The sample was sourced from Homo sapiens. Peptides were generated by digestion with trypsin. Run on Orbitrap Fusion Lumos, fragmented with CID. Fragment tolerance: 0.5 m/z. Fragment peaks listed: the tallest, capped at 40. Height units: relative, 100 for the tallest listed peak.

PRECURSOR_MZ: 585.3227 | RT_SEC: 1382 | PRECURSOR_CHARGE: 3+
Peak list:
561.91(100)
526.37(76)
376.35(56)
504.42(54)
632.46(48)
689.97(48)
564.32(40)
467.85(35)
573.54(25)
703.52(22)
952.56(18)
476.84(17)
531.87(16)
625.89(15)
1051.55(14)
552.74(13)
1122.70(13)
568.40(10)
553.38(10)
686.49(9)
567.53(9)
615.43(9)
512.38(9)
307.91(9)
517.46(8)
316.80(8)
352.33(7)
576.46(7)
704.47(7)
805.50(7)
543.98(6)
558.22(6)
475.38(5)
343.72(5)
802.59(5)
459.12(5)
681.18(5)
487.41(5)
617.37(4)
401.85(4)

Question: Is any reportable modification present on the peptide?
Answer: Yes, list a TMT 6/10/11-plex tag on the N-terminus, oxidation on M7 and a TMT 6/10/11-plex tag on K12.

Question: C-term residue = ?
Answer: K = lysine.

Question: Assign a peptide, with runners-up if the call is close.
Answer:
1) [+229.1629]-SVNSSTM[+15.9949]VAQQK[+229.1629] (0.99)

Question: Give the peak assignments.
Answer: 316.80 y3(2+); 352.33 y4(2+); 376.35 y1; 401.85 y5(2+); 467.85 b7-18(2+); 475.38 y6(2+); 476.84 b7(2+); 487.41 y2-17; 504.42 y2; 512.38 b3-18; 517.46 b8-18(2+) or y7-17(2+); 561.91 b9(2+); 615.43 y3-17; 625.89 b10(2+); 632.46 y3; 686.49 b5-18 or y4-17; 689.97 b11(2+); 703.52 y4; 704.47 b5; 802.59 y5; 805.50 b6; 952.56 b7; 1051.55 b8; 1122.70 b9

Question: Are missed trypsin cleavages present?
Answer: Zero.

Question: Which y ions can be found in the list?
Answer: y1, y2, y3, y4, y5 and y6.

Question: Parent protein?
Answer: Septin-7 (SEPTIN7, Q16181), residues 14 to 25.

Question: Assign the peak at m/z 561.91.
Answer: Assignment for m/z 561.91: b9(2+), i.e. the first 9 residues (SVNSSTMVA), charge 2+.